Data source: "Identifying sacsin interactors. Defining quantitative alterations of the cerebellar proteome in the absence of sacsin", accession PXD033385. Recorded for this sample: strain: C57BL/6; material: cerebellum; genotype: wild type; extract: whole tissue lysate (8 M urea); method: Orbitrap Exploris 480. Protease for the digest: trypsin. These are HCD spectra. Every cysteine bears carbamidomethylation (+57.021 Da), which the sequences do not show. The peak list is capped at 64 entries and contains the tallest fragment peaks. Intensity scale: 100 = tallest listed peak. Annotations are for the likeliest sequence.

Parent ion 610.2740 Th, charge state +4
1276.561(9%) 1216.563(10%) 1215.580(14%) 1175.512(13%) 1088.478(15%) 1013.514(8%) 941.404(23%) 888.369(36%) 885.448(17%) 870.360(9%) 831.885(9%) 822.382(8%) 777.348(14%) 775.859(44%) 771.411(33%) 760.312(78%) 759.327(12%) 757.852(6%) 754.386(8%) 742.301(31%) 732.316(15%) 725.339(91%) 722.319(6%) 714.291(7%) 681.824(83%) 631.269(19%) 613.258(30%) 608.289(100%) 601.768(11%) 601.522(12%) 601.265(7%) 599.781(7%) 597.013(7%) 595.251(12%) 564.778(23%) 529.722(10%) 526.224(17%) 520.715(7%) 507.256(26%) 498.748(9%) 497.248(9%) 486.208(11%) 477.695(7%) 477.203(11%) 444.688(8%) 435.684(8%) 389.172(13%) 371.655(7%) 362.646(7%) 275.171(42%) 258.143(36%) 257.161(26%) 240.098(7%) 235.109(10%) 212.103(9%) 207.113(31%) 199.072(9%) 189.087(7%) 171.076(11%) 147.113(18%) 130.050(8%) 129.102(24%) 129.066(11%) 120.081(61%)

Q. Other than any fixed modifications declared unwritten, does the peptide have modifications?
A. No modifications to list.

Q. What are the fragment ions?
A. {"147.113": "y1", "275.171": "y2", "771.411": "y6", "885.448": "y7", "1013.514": "y8", "507.256": "y8 2+", "564.778": "y9 2+", "1215.580": "y10", "608.289": "y10 2+", "681.824": "y11 2+", "725.339": "y12 2+", "775.859": "y13 2+", "631.269": "b5", "760.312": "b6", "888.369": "b7", "444.688": "b7 2+", "129.102": "y1-H2O", "257.161": "y2-H2O", "258.143": "y2-NH3", "754.386": "y6-NH3", "498.748": "y8-NH3 2+", "599.781": "y10-NH3 2+", "526.224": "b4-H2O", "613.258": "b5-H2O", "742.301": "b6-H2O", "371.655": "b6-H2O 2+", "870.360": "b7-H2O", "435.684": "b7-H2O 2+", "486.208": "b8-H2O 2+", "529.722": "b9-H2O 2+", "732.316": "a6", "171.076": "internal TS-H2O", "189.087": "internal TS", "207.113": "internal SF-CO", "212.103": "internal NP", "235.109": "internal SF", "497.248": "internal PRQD", "120.081": "Imm-F"}

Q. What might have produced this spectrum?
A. EERESEQTSFSDQNPRQDQK
Posterior probability: 0.99

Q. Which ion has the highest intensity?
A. Peak at m/z 608.289, assigned y10 2+: the last 10 residues (SDQNPRQDQK), charge 2+.

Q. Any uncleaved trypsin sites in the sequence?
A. 2 in total, after R3 and R16.

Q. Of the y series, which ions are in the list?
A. y1, y2, y6, y7, y8, y9, y10, y11, y12 and y13.

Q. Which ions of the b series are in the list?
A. b5, b6 and b7.